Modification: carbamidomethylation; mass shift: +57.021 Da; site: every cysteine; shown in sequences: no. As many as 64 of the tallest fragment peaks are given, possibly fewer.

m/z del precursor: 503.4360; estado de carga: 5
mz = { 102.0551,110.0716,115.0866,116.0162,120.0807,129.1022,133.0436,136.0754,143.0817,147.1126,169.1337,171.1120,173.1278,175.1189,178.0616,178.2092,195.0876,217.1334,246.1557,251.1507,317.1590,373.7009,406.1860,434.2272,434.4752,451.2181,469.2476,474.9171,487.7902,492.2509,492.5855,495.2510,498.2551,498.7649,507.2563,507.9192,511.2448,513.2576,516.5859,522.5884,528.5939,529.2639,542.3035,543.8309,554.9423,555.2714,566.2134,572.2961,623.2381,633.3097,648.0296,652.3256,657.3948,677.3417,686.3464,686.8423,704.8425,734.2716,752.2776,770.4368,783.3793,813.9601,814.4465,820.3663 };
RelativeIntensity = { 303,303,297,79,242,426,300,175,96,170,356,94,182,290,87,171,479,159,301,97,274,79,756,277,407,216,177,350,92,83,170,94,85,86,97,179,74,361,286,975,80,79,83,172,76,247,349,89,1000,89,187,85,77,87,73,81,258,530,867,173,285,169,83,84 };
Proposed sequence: GHSITHLGTKPFECPVEGCCAR
P(correct): 99%
Modified residues: only the fixed ones | Molecular formula: C105H165N33O33S3 | Monoisotopic mass: 2512.1410 Da | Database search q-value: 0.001 | Neutral mass: 2512.144 Da | Order taken from the database: G1-H2, S3-H6, G8-E13
Interpreted peaks: 102.0551 [imm E], 110.0716 [imm H], 120.0807 [imm F], 133.0436 [imm C(cam)], 171.1120 [int LG], 175.1189 [y1], 195.0876 [b2], 246.1557 [y2], 251.1507 [int HL], 317.1590 [b6^2], 373.7009 [b7^2], 406.1860 [y3], 469.2476 [b13^3], 522.5884 [b14^3], 554.9423 [b15^3], 566.2134 [y4], 623.2381 [y5], 633.3097 [b6], 734.2716 [y6-H2O], 752.2776 [y6], 783.3793 [b14^2]

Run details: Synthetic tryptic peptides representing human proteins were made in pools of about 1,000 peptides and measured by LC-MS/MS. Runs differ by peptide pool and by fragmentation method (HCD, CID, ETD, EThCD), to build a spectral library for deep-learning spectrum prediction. The sample: run type: standard; material: synthetic tryptic peptide pool. Instrument and fragmentation method: Orbitrap Fusion ETD, HCD. These are synthetic peptides, not a digest.